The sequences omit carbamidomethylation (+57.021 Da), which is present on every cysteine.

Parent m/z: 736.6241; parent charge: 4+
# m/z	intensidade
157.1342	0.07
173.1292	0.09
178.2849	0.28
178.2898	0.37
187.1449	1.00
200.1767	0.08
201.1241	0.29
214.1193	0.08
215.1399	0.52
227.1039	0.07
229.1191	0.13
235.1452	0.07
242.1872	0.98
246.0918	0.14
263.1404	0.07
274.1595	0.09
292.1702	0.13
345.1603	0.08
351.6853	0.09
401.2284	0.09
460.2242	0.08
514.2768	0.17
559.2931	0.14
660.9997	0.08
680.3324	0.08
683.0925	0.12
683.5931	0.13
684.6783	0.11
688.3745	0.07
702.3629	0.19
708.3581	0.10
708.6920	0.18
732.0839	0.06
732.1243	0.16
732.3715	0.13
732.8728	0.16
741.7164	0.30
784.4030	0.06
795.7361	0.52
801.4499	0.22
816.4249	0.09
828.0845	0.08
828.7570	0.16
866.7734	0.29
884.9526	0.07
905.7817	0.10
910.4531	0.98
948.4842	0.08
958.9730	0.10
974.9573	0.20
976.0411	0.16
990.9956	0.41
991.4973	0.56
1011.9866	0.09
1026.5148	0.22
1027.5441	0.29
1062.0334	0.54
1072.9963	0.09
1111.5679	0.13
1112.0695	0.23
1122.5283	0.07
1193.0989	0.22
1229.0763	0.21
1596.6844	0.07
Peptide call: TLMNVYVAAPDHPIHQEPEPLSEVTR (90%)
Monoisotopic mass: 2942.4596 Da | Precursor error: +2.6 ppm | Explained intensity: 69% | Backbone bonds with an ion: 12 of 25 | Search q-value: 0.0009 | From protein: HTH-type transcriptional regulator YhaJ (yhaJ, P67661) | Residues: 169-194 | Measured neutral mass: 2942.467 Da
Matched peaks:
  173.1292 internal LS-CO
  187.1449 a2
  201.1241 internal LS
  214.1193 internal NV
  215.1399 b2
  227.1039 internal EP
  229.1191 internal EV
  235.1452 internal VY-CO
  246.0918 internal MN
  263.1404 internal VY
  345.1603 internal MNV
  401.2284 y7^2+
  460.2242 b4
  514.2768 y9^2+
  559.2931 b5
  660.9997 y17^3+
  683.0925 y24^4+
  684.6783 y18^3+
  702.3629 internal PIHQEP
  708.3581 y19^3+
  708.6920 y19^3+ isotope
  732.1243 parent-H2O^4+
  732.3715 parent-NH3^4+
  795.7361 y21^3+
  801.4499 y7
  816.4249 y14^2+
  828.7570 y22^3+
  866.7734 y23^3+
  884.9526 y15^2+
  910.4531 y24^3+
  958.9730 b17^2+
  990.9956 y17^2+
  991.4973 y17^2+ isotope
  1026.5148 y18^2+
  1027.5441 y9
  1062.0334 y19^2+
  1111.5679 y20^2+
  1112.0695 y20^2+ isotope
  1193.0989 y21^2+

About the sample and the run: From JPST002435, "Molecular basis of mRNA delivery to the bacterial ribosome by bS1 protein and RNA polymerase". The origin of the sample is Escherichia coli. The digesting enzyme was trypsin. Setup: Orbitrap Fusion Lumos, HCD.